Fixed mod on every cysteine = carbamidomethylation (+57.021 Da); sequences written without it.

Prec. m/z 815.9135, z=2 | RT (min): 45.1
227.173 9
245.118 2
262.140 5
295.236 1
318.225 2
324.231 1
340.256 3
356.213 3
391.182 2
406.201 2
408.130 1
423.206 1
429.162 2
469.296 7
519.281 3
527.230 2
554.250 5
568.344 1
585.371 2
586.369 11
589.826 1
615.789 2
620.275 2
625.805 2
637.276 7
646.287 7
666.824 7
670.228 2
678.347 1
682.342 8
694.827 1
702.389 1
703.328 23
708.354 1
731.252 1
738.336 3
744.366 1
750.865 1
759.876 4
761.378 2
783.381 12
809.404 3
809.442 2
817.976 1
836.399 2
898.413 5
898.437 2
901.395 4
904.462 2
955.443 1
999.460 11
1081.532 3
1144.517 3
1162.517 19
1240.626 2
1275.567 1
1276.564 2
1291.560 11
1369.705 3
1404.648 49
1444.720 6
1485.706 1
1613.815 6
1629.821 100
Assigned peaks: 262.140: y2, 391.182: y3, 554.250: y4, 682.342: y5, 783.381: y6, 898.413: y7, 999.460: y8, 1162.517: y9, 1291.560: y10, 646.287: y10++, 1404.648: y11, 227.173: b2, 340.256: b3, 469.296: b4, 1240.626: b10, 1369.705: b11, 1144.517: y9-H2O, 637.276: y10-H2O++, 750.865: y12-NH3++, 519.281: int. LLEY
Possible sequences:
#1 LLLEYTDTKYEDK [secure, 99%]
Modified residues: none
Calculated monoisotopic mass: 1629.8138 Da
Mass error: -0.8 ppm
Matched intensity: 44%
Bonds covered: 10 of 12
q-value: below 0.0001
Neutral mass: 1629.812 Da
Stretches of unproven order: D12-K13

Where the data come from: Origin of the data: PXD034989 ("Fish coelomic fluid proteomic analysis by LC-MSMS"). The sample was digested using trypsin. Data were collected on timsTOF Pro.